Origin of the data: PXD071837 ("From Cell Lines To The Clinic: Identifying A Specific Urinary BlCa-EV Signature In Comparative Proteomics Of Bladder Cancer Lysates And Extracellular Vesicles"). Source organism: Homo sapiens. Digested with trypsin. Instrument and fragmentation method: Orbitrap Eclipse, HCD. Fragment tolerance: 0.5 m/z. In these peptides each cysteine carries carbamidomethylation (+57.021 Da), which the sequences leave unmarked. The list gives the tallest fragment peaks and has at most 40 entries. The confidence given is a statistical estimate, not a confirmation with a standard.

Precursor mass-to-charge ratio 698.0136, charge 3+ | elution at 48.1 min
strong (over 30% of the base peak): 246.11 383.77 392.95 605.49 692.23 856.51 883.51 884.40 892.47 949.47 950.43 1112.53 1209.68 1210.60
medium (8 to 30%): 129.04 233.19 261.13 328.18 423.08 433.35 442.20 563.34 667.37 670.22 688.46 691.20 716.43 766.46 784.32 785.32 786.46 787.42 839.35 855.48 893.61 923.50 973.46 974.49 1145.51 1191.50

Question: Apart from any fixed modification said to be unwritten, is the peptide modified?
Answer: No, none to report.

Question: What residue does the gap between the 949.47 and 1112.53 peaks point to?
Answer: The match is tyrosine (Y): gap 163.06, residue mass 163.06.

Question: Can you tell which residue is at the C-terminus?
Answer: K = lysine.

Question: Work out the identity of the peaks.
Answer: 261.13 is y_2 +NK | 667.37 is y_6 | 892.47 is y_8 +PQ | 949.47 is y_9 +G | 1112.53 is y_10 +Y | 1209.68 is y_11 +P | 605.49 is y_11++ | 784.32 is b_6 | 392.95 is b_6++ | 883.51 is b_7 +V | 442.20 is b_7++ | 973.46 is b_17++ | 129.04 is y_1-H2O | 766.46 is b_6-H2O | 563.34 is b_9-H2O++ | 855.48 is a_7 | 433.35 is b_11+++ or b_7-H2O++ | 692.23 is precursor-H2O+++ | 884.40 is b_7 13C | 893.61 is y_8 13C | 950.43 is y_9 13C | 1210.60 is y_11 13C

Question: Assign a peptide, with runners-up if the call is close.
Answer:
1. ERHPYTVPYGPQGVYSNK (0.99)

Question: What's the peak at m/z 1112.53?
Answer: For m/z 1112.53, the assignment is y_10: the last 10 residues (YGPQGVYSNK), charge 1+.

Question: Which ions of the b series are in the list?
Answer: b6, b7 and b17.

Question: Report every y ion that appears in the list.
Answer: y2, y6, y8, y9, y10 and y11.